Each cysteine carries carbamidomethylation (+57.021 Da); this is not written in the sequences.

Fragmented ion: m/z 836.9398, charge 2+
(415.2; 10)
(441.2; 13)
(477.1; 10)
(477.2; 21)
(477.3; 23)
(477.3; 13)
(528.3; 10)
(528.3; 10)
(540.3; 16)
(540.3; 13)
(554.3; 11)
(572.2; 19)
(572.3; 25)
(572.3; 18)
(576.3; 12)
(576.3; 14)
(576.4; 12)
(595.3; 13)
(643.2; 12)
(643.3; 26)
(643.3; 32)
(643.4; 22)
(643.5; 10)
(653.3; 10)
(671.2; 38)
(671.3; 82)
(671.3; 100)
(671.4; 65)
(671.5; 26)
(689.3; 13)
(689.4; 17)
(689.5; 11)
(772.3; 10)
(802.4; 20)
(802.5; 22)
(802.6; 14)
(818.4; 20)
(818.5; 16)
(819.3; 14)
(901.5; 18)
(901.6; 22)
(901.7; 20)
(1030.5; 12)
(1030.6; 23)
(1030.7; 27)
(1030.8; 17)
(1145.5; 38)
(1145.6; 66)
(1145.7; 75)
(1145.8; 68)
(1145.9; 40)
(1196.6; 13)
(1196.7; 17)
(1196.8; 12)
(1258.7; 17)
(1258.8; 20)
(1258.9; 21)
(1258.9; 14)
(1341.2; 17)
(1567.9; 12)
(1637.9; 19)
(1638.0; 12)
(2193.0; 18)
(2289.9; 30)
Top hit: TPSEIN(deam)EVLLVGGSTR - almost certain
PTMs: deamidation on N6; Share of listed intensity explained: 27%; Bonds covered: 8 of 15; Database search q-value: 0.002; Protein match: Chaperone protein DnaK (dnaK, Q6MT06); Protein positions: 302-317; Order taken from the database: T1-E4, G12-R16
Fragment ions:
415.2	b4
477.3	y5
528.3	b5
576.3	y6
643.3	b6
671.3	y7-H2O
689.4	y7
772.3	b7
802.5	y8
901.6	y9
1030.7	y10
1145.7	y11
1196.7	b11
1258.9	y12

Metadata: The study's record names Mycoplasmoides genitalium G37 and Mycoplasma mycoides subsp. capri str. GM12. Recorded for this sample: strain: JCVI-Syn3A; material: membrane-enriched cell fraction; genotype: synthetic minimal genome; medium: SP4 medium with 3 mg/mL maltose; time: stationary phase; extract: trypsin/Lys-C digest, C18 cleanup. The proteins had been digested by trypsin. Spectra were acquired on LTQ Orbitrap Velos Pro. MS2 resolution: low (0.5 m/z tolerance).